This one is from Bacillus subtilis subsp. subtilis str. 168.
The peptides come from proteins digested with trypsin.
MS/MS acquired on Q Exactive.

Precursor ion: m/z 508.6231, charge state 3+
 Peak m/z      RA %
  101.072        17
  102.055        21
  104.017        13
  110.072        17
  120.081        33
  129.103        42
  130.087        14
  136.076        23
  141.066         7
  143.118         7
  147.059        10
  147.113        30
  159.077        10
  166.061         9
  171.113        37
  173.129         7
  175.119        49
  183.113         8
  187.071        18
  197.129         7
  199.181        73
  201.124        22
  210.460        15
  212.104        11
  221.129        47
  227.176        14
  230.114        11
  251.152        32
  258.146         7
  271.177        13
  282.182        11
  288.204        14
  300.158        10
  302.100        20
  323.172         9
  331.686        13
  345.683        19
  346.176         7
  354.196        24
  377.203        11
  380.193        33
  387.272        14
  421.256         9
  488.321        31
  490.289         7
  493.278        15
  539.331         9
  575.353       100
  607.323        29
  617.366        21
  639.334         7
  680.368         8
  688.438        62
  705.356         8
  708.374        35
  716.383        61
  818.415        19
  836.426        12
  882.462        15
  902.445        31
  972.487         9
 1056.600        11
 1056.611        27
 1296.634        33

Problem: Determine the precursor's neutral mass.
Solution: Computed: 1522.847 Da. Method: (m/z − 1.00728) × 3.

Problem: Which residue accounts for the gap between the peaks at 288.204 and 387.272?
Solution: Peak-to-peak difference 99.068; matches valine (V), residue mass 99.068.

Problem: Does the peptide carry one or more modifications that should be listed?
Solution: No.

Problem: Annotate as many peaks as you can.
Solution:
175.119 y1+ +R
288.204 y2+ +I
387.272 y3+ +V
488.321 y4+ +T
575.353 y5+ +S
688.438 y6+ +L
251.152 b2+ +IH
380.193 b3+ +E
493.278 b4+ +I
607.323 b5+ +N
708.374 b6+ +T
836.426 b7+ +Q
271.177 y2-NH3+
345.683 b6-H2O++
346.176 b6-NH3++
818.415 b7-H2O+
101.072 immonium Q
102.055 immonium E
110.072 immonium H

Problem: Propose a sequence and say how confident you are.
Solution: IHEINTQLSTVIR
Confidence: 0.99

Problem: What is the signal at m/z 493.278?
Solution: m/z 493.278 corresponds to b4+, i.e. the first 4 residues (IHEI), charge 1+.

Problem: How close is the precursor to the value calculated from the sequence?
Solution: The theoretical value, m/z 508.6229, yields a relative error of +0.5 ppm.

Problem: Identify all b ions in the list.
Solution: b2, b3, b4, b5, b6 and b7.